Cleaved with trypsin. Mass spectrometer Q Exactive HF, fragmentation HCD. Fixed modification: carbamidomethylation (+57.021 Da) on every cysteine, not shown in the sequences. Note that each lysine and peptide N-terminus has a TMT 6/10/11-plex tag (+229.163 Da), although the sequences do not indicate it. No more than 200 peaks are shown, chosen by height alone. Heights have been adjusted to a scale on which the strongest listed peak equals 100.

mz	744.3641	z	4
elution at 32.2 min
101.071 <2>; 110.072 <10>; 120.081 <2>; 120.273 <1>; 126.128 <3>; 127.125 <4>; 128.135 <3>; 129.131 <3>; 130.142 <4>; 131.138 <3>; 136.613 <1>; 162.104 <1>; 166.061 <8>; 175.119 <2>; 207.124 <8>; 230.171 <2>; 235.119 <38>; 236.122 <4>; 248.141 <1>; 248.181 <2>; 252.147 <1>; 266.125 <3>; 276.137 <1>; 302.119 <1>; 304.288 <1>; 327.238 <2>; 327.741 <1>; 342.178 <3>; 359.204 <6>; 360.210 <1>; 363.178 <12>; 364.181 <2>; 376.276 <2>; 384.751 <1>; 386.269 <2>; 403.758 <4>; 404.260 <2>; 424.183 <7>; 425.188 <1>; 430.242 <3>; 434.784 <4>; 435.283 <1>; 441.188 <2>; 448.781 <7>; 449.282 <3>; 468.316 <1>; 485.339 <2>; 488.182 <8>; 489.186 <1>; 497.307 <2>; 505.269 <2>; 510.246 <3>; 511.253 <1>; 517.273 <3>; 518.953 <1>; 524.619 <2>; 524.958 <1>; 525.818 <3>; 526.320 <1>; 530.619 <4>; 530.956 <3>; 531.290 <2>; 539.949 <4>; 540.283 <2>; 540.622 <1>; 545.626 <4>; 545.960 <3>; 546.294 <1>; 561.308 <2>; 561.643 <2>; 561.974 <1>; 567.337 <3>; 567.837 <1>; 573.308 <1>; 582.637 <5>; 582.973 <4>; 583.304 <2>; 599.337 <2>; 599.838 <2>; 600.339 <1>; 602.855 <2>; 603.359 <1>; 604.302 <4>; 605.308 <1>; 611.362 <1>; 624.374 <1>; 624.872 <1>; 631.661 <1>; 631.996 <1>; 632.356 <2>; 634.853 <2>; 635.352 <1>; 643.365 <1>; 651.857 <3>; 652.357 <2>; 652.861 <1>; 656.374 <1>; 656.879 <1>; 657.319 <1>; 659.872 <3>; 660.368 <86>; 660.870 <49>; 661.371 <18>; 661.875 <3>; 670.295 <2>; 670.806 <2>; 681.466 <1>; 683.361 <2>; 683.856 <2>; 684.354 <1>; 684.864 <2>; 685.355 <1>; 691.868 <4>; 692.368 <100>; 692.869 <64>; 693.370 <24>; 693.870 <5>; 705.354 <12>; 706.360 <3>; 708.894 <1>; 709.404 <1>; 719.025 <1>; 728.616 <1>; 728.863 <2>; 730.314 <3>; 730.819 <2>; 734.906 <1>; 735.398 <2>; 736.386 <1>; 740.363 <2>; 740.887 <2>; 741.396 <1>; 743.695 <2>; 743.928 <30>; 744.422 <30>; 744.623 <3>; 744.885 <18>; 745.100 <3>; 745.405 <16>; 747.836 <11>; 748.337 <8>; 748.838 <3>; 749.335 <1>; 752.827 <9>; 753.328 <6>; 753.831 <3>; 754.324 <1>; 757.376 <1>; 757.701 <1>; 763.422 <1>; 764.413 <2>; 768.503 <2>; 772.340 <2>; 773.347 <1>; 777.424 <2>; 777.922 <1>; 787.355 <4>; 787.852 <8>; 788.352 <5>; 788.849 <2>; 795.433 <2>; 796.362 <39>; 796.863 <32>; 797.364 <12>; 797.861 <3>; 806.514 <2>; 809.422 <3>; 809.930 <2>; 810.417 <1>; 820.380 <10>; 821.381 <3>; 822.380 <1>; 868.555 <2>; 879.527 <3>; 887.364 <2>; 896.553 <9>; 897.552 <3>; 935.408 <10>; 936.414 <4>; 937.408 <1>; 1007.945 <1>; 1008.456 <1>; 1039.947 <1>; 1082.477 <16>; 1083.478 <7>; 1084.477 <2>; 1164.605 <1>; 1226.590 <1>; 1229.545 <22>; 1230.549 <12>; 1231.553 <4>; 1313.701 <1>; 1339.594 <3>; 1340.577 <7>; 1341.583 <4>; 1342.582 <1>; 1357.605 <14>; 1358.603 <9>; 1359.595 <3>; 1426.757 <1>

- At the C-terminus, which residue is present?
  R, arginine.

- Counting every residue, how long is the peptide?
  Number of residues: 25.

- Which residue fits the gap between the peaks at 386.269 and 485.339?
  Spacing 99.070 -> valine (V), residue mass 99.068.

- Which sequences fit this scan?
  1. RVPVSQPGM(ox)ADPHQFFDDTSSAPSR 99%

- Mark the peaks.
  y1 at 175.119; y3 at 359.204; y4 at 430.242; y5 at 517.273; y6 at 604.302; y7 at 705.354; y8 at 820.380; y9 at 935.408; y10 at 1082.477; y11 at 1229.545; y12 at 1357.605; y13++ at 747.836; y14++ at 796.362; y19++ at 1039.947; b1 at 386.269; b2 at 485.339; b4 at 681.466; b5++ at 384.751; b6 at 896.553; b6++ at 448.781; b7++ at 497.307; b8++ at 525.818; b9++ at 599.337; b10++ at 634.853; b11++ at 692.368; b12++ at 740.887; b13++ at 809.422; b13+++ at 539.949; b14+++ at 582.637; b15+++ at 631.661; b17+++ at 719.025; y3-NH3 at 342.178; y12-H2O at 1339.594; y12-NH3 at 1340.577; y12-H2O++ at 670.295; y14-H2O++ at 787.355; y14-NH3++ at 787.852; y19-CH4SO++ at 1007.945; b2-NH3 at 468.316; b6-NH3 at 879.527; b11-H2O++ at 683.361; b11-NH3++ at 683.856; a6 at 868.555; int(PH-CO) at 207.124; int(PH) at 235.119; int(QF-CO) at 248.141; int(HQ) at 266.125; int(QF) at 276.137; int(PGM(ox)) at 302.119; int(PHQ) at 363.178; int(PGM(ox)AD) at 488.182; int(PHQF) at 510.246; int(PHQFF) at 657.319; int(PHQFFD) at 772.340; Imm-Q at 101.071; Imm-H at 110.072; Imm-F at 120.081; cleaved tag at 230.171; reporter ion at 126.128; reporter ion at 127.125; reporter ion at 128.135; reporter ion at 129.131; reporter ion at 130.142; reporter ion at 131.138; int(PH) isotope at 236.122; y3 isotope at 360.210; int(PHQ) isotope at 364.181; b6++ isotope at 449.282; int(PGM(ox)AD) isotope at 489.186; int(PHQF) isotope at 511.253; b8++ isotope at 526.320; b13+++ isotope at 540.283; b13+++ 2nd isotope at 540.622; b14+++ isotope at 582.973; b14+++ 2nd isotope at 583.304; b9++ isotope at 599.838; b9++ 2nd isotope at 600.339; y6 isotope at 605.308; b15+++ isotope at 631.996; b10++ isotope at 635.352; b11-NH3++ isotope at 684.354; b11++ isotope at 692.869; b11++ 2nd isotope at 693.370; b11++ 3rd isotope at 693.870; y7 isotope at 706.360; y13++ isotope at 748.337; y13++ 2nd isotope at 748.838; y13++ 3rd isotope at 749.335; int(PHQFFD) isotope at 773.347; y14-NH3++ isotope at 788.352; y14-NH3++ 2nd isotope at 788.849; y14++ isotope at 796.863; y14++ 2nd isotope at 797.364; y14++ 3rd isotope at 797.861; b13++ isotope at 809.930; y8 isotope at 821.381; y8 2nd isotope at 822.380; b6 isotope at 897.552; y9 isotope at 936.414; y10 isotope at 1083.478; y10 2nd isotope at 1084.477; y11 isotope at 1230.549; y11 2nd isotope at 1231.553; y12-NH3 isotope at 1341.583; y12-NH3 2nd isotope at 1342.582; y12 isotope at 1358.603; y12 2nd isotope at 1359.595

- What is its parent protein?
  Protein YIF1B (Yif1b, Q6PEC3), residues 23 to 47.